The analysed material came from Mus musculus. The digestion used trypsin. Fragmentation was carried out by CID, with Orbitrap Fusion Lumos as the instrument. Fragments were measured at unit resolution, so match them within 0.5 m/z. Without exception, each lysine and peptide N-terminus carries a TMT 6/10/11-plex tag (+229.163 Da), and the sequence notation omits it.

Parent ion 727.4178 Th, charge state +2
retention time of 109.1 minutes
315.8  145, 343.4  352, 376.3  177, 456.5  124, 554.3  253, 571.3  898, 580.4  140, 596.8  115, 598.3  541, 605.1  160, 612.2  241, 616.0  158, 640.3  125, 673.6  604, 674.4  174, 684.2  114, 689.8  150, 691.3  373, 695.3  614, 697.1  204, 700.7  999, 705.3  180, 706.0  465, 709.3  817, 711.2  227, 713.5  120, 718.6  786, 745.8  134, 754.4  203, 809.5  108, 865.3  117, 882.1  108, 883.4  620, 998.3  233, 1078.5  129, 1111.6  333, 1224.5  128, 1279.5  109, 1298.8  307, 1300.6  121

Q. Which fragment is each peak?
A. y1 +K at 376.3, y3 +TY at 640.3, y4 +N at 754.4, y5 +E at 883.4, y7 +LD at 1111.6, b1 +I at 343.4, b2 +L at 456.5, b3 +D at 571.3, b7 at 1078.5, b3-NH3 at 554.3, prec-H2O++ at 718.6

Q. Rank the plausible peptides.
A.
#1 ILDENTYK (confidence 0.99)

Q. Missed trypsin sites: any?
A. It has none.

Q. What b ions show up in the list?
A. b1, b2, b3 and b7.

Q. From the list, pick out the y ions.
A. y1, y3, y4, y5 and y7.

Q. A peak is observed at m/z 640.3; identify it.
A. m/z: 640.3 | Ion: y3 | Description: the last 3 residues (TYK), charge 1+